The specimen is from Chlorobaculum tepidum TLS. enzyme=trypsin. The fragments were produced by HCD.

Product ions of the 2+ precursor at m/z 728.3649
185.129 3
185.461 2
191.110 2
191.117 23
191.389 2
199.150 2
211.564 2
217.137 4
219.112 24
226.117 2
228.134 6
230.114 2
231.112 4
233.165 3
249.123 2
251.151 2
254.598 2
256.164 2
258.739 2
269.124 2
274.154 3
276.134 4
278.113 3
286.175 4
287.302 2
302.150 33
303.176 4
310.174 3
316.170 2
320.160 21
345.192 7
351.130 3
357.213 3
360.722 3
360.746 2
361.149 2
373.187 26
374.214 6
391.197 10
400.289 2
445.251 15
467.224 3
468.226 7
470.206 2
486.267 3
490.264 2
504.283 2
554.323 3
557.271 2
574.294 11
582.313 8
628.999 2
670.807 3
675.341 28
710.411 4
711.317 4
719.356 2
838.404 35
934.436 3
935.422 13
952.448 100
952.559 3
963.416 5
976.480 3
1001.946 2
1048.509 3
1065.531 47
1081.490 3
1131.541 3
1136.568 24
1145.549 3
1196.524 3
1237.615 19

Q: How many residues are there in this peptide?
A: Number of residues: 13.

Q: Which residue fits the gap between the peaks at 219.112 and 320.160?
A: Spacing 101.048 -> threonine (T), residue mass 101.048.

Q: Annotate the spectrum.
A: 303.176 [y2], 374.214 [y3], 445.251 [y4], 574.294 [y5], 675.341 [y6], 838.404 [y7], 952.448 [y8], 1065.531 [y9], 1136.568 [y10], 1237.615 [y11], 219.112 [b2], 320.160 [b3], 391.197 [b4], 504.283 [b5], 557.271 [y5-NH3], 934.436 [y8-H2O], 935.422 [y8-NH3], 1048.509 [y9-NH3], 302.150 [b3-H2O], 373.187 [b4-H2O], 486.267 [b5-H2O], 191.117 [a2], 719.356 [prec-H2O(2+)], 185.129 [int AI], 228.134 [int IN], 231.112 [int FT-H2O], 249.123 [int FT], 278.113 [int NY], 286.175 [int TAI]

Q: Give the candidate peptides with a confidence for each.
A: AFTAINYTEAAQR, 99%

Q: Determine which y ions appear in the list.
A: y2, y3, y4, y5, y6, y7, y8, y9, y10 and y11.

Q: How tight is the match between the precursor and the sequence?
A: The calculated m/z equals 728.3650; accordingly, the error equals -0.1 ppm.

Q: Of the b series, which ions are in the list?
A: b2, b3, b4 and b5.

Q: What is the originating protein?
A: Sulfur oxidation protein SoxB (soxB, Q8KDM5), residues 131 to 143.